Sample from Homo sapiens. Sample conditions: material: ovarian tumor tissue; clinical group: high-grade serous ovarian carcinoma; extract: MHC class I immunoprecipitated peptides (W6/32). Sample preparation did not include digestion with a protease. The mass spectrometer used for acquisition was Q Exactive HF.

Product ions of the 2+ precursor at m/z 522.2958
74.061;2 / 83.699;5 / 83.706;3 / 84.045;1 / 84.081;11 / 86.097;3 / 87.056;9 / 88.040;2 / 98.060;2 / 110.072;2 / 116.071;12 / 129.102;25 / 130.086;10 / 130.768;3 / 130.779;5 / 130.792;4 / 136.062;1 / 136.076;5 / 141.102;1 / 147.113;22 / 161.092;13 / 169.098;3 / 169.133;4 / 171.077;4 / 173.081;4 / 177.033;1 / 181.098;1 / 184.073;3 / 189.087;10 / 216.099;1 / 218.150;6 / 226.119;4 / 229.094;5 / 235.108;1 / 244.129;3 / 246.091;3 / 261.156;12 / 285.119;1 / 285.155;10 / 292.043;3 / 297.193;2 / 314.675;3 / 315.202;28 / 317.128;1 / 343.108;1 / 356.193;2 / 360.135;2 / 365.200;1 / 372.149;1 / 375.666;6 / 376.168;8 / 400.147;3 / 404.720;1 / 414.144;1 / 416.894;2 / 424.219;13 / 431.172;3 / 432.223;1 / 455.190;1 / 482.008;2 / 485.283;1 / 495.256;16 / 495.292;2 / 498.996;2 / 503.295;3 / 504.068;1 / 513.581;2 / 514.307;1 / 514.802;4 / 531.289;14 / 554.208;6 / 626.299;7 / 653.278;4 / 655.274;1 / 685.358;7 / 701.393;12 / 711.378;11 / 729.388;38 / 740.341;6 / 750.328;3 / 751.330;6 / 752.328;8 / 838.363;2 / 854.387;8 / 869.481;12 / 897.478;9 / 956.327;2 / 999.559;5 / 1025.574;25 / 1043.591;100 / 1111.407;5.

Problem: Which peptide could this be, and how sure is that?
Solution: SRSTVPTPAK
Reliability: 0.99
Also possible: n/a

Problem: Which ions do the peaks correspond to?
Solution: 74.061 -> T immonium | 84.081 -> K-NH3 immonium | 129.102 -> y1-H2O | 130.086 -> y1-NH3 | 147.113 -> y1 | 218.150 -> y2 | 297.193 -> y3-H2O | 314.675 -> b6++ | 315.202 -> y3 | 356.193 -> b7-H2O++ | 365.200 -> b7++ | 404.720 -> b8-H2O++ | 432.223 -> b4 | 495.292 -> y5-H2O | 503.295 -> a5 | 531.289 -> b5 | 701.393 -> a7 | 711.378 -> b7-H2O | 729.388 -> b7 | 869.481 -> a9 | 897.478 -> b9 | 1043.591 -> p
Apparently also in the isolation window: STNNMAYNK, 2+, precursor 521.74. Ions: 189.087 -> b2 | 261.156 -> y2 | 424.219 -> y3 | 495.256 -> y4 | 626.299 -> y5 | 740.341 -> y6 | 854.387 -> y7